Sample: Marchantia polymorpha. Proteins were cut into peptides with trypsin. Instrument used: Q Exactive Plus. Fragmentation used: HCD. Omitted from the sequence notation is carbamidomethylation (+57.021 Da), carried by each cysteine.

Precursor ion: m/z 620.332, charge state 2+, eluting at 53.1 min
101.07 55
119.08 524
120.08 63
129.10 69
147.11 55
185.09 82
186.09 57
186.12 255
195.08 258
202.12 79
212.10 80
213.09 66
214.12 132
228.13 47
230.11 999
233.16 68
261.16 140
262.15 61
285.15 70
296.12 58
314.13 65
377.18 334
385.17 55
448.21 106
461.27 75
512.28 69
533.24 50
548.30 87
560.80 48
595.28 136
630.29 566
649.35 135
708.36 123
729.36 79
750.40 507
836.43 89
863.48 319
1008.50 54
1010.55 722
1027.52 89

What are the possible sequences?
TQFITTSSLNK - confident

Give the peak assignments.
imm Q (101.07), imm F (120.08), y1-H2O (129.10), y1 (147.11), a2 (202.12), b2-H2O (212.10), b2-NH3 (213.09), internal LN (228.13), b2 (230.11), y2 (261.16), b3 (377.18), y4 (461.27), y5 (548.30), y10-H2O++ (560.80), y6 (649.35), y7 (750.40), y8 (863.48), y9 (1010.55)
Apparently also in the isolation window: NVANLVPPCEK/2 at m/z 620.82, with b2 (214.12), b3 (285.15), b5 (512.28), y4 (533.24), y5 (630.29), y6 (729.36), y9 (1027.52)